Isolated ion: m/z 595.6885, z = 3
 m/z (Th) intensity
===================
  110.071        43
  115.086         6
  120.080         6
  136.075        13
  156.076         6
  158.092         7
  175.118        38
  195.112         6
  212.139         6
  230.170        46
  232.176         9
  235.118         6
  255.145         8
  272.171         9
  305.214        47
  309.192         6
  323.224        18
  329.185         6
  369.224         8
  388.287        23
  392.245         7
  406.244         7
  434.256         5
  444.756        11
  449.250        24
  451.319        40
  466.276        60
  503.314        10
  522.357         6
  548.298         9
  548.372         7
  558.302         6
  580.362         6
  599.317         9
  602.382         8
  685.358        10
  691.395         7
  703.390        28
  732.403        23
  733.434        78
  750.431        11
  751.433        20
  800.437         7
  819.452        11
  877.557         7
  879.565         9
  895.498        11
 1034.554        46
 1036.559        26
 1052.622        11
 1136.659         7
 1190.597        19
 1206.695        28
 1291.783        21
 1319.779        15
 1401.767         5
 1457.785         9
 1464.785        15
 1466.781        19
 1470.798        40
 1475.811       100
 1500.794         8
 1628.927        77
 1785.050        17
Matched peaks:
y1 175.118
y2 272.171
y3 369.224
y4 466.276
y7 733.434
b4 1052.622
b6 1206.695
b7 1319.779
y1-NH3 158.092
y2-NH3 255.145
y4-NH3 449.250
a7 1291.783
prec 1785.050
int(EK(tmtpro)E) 691.395
intact tag 305.214
Leading candidate: (tmtpro)-GEK(tmtpro)EPGLPPPR (confidence 0.98)
Chemical formula: C68[13C]14H135N17[15N]4O22
Calculated mass: 1784.0442 Da
Precursor error: -0.3 ppm
Matched intensity: 31%
Backbone bonds with an ion: 6 of 10
Source protein: Protein PRRC2A (Prrc2a, Q7TSC1)
Organism: Mus musculus
Neutral mass: 1784.044 Da
Order not shown by the fragments: G1-E4, P5-G6

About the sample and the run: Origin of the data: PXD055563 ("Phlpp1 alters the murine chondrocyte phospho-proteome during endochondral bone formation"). The sample derives from Mus musculus. Cell lysis in SDS/TEAB, S-trap trypsin digestion, TMTpro labelling, basic pH fractionation into 12 concatenated fractions; part analysed as total proteome, rest Fe-NTA phosphopeptide enriched; nanoLC C18 120 min gradient, Orbitrap Eclipse DDA. Experimental condition: material: chondrocytes; extract: total protein (unenriched); fraction: 02. The peptides come from proteins digested with trypsin.